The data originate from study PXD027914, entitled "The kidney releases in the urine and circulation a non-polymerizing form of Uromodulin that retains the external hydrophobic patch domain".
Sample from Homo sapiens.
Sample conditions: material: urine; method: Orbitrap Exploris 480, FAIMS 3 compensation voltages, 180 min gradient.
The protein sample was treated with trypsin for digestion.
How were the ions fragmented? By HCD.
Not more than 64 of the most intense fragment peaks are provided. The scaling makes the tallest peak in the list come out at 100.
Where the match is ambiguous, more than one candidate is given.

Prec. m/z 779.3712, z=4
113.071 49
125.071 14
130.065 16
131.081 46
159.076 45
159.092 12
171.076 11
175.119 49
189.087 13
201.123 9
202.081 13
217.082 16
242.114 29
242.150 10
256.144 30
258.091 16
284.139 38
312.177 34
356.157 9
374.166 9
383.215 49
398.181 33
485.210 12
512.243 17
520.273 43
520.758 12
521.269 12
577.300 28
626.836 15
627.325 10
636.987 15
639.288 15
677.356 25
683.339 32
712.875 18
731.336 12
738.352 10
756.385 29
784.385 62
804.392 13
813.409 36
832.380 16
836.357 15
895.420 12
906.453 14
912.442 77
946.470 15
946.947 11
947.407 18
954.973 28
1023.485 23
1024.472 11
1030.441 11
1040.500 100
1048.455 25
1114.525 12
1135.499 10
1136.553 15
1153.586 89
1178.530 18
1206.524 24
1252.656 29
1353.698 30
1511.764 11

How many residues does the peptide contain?
The peptide has 27 residues.

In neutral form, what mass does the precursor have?
3113.456 Da, which is the difference m/z − 1.00728 multiplied by 4.

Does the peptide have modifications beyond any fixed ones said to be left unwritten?
Modified: yes (oxidation on M6 and carbamidomethylation on C10).

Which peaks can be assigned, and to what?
{"a2": 131.08, "b2": 159.08, "immonium W": 159.09, "internal-ST-H2O": 171.08, "y1": 175.12, "internal-ST": 189.09, "internal-TV": 201.12, "internal-NS": 202.08, "internal-TD": 217.08, "b3-H2O": 242.11, "internal-LQ": 242.15, "internal-PW-CO": 256.14, "internal-PC[Carbamidomethyl]": 258.09, "internal-PW": 284.14, "y2": 312.18, "internal-NSAT": 374.17, "y3": 383.22, "internal-PWN": 398.18, "y8-NH3^2": 512.24, "y4": 520.27, "y8^2": 520.76, "y9^2": 577.30, "y10^2": 626.84, "y16^3": 636.99, "y11^2": 677.36, "y5": 683.34, "y12^2": 712.88, "y13^2": 756.39, "y6": 784.39, "y14^2": 813.41, "b8": 836.36, "y7-NH3": 895.42, "y15^2": 906.45, "y7": 912.44, "y16-NH3^2": 946.47, "y16^2": 954.97, "y8-NH3": 1023.49, "y8": 1040.50, "y9-NH3": 1136.55, "y9": 1153.59, "a11": 1178.53, "b11": 1206.52, "y10": 1252.66, "y11": 1353.70, "y13": 1511.76}

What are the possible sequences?
ASTDTM[Oxidation]GRPC[Carbamidomethyl]LPWNSATVLQQTYHAHR [very strong, 99%]

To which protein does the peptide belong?
Urokinase-type plasminogen activator (PLAU, P00749), residues 82 to 108.

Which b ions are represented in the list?
b2, b8 and b11.